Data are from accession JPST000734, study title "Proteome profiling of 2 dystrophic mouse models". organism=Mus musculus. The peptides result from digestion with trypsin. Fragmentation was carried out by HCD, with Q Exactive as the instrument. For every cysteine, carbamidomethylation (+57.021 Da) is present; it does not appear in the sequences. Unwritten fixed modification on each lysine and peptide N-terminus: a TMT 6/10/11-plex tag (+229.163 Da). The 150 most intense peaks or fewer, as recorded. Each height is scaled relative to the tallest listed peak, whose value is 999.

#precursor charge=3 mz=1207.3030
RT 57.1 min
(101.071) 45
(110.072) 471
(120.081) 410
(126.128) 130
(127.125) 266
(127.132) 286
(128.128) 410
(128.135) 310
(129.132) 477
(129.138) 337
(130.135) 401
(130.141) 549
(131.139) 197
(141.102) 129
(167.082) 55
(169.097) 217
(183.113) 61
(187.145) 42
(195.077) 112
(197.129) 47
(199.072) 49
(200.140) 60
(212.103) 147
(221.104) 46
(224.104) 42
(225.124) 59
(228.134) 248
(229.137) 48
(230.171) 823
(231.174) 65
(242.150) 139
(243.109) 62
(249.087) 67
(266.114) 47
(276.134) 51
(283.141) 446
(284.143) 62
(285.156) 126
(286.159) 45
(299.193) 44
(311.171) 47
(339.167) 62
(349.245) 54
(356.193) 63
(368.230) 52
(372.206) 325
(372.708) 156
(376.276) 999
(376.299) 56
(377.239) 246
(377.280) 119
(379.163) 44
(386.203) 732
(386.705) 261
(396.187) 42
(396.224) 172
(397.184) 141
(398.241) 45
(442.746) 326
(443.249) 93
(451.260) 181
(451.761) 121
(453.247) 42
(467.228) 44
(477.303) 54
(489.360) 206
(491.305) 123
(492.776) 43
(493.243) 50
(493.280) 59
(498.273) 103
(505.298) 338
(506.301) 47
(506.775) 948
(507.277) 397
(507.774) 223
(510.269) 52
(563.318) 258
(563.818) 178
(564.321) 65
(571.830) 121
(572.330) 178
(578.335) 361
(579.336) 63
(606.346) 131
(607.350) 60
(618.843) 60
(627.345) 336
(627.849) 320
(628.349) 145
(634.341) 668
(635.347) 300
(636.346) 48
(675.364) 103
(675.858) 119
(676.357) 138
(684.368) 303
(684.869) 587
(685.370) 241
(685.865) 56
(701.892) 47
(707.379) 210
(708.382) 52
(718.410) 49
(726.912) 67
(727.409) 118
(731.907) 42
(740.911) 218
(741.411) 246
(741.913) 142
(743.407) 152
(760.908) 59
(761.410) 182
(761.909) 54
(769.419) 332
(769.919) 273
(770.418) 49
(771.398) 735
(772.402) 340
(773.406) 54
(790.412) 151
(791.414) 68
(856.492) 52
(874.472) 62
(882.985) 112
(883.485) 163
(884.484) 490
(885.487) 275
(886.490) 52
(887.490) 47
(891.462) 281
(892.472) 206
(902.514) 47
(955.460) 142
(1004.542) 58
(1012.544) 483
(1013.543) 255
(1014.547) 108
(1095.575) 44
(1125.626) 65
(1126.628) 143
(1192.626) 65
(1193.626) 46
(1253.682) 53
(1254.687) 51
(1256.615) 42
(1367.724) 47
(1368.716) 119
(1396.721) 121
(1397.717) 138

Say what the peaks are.
* 376.28 = y1 +K
* 491.31 = y2 +D
* 578.34 = y3 +S
* 707.38 = y4 +E
* 955.46 = y6 +TM(ox)
* 1256.62 = y9 +STL
* 1368.72 = y23++
* 377.24 = b1 +F
* 505.30 = b2 +Q
* 634.34 = b3 +E
* 771.40 = b4 +H
* 386.20 = b4++
* 884.48 = b5 +L
* 442.75 = b5++
* 1012.54 = b6 +Q
* 506.78 = b6++
* 1125.63 = b7 +L
* 563.32 = b7++
* 1253.68 = b8 +Q
* 627.35 = b8++
* 1367.72 = b9 +N
* 684.37 = b9++
* 740.91 = b10++ +L
* 769.42 = b11++ +G
* 882.99 = b13++ +IN
* 790.41 = y5-CH4SO
* 891.46 = y6-CH4SO
* 1004.54 = y7-CH4SO
* 1192.63 = y9-CH4SO
* 1396.72 = y11-CH4SO
* 675.36 = b9-H2O++
* 675.86 = b9-NH3++
* 731.91 = b10-H2O++
* 760.91 = b11-NH3++
* 874.47 = b13-NH3++
* 349.25 = a1
* 477.30 = a2
* 606.35 = a3
* 743.41 = a4
* 856.49 = a5
* 141.10 = internal-PA-CO
* 169.10 = internal-PA
* 200.14 = internal-NL-CO
* 212.10 = internal-NP
* 228.13 = internal-NL
* 242.15 = internal-LQ
* 243.11 = internal-QN
* 283.14 = internal-NPA
* 285.16 = internal-NLG
* 356.19 = internal-LQN
* 396.22 = internal-INPA
* 397.18 = internal-NPAN
* 398.24 = internal-NLGI
* 453.25 = internal-PANIG
* 101.07 = immonium Q
* 110.07 = immonium H
* 120.08 = immonium F
* 230.17 = intact tag
* 126.13 = tag reporter
* 127.13 = tag reporter
* 127.13 = tag reporter
* 128.13 = tag reporter
* 128.14 = tag reporter
* 129.13 = tag reporter
* 129.14 = tag reporter
* 130.14 = tag reporter
* 130.14 = tag reporter
* 131.14 = tag reporter
* 229.14 = internal-NL iso1
* 231.17 = intact tag iso1
* 284.14 = internal-NPA iso1
* 286.16 = internal-NLG iso1
* 377.28 = y1 iso1
* 386.71 = b4++ iso1
* 443.25 = b5++ iso1
* 506.30 = b2 iso1
* 507.28 = b6++ iso1
* 507.77 = b6++ iso2
* 563.82 = b7++ iso1
* 564.32 = b7++ iso2
* 579.34 = y3 iso1
* 607.35 = a3 iso1
* 627.85 = b8++ iso1
* 628.35 = b8++ iso2
* 635.35 = b3 iso1
* 636.35 = b3 iso2
* 676.36 = b9-NH3++ iso1
* 708.38 = y4 iso1
* 741.41 = b10++ iso1
* 741.91 = b10++ iso2
* 769.92 = b11++ iso1
* 770.42 = b11++ iso2
* 772.40 = b4 iso1
* 773.41 = b4 iso2
* 791.41 = y5-CH4SO iso1
* 883.49 = b13++ iso1
* 885.49 = b5 iso1
* 886.49 = b5 iso2
* 887.49 = b5 iso3
* 892.47 = y6-CH4SO iso1
* 1013.54 = b6 iso1
* 1014.55 = b6 iso2
* 1193.63 = y9-CH4SO iso1
* 1254.69 = b8 iso1
* 1397.72 = y11-CH4SO iso1

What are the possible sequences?
FQEHLQLQNLGINPANIGFSTLTM(ox)ESDK, probability 99%